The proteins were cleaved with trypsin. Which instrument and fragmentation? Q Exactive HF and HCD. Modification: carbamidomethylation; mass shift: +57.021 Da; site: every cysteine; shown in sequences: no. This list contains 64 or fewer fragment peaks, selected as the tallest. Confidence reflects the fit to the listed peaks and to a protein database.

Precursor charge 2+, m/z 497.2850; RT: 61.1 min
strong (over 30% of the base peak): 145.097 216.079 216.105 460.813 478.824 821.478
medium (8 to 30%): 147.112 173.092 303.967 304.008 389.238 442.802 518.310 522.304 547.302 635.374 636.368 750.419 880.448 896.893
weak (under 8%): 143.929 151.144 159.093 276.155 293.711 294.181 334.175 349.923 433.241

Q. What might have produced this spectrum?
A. TASVFVLEK [99%]

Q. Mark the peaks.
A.
145.10 a2
147.11 y1
173.09 b2
276.16 y2
334.18 int(SVF)
389.24 y3
433.24 int(SVFV)
635.37 y5
821.48 y7

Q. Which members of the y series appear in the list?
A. y1, y2, y3, y5 and y7.

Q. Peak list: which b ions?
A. b2.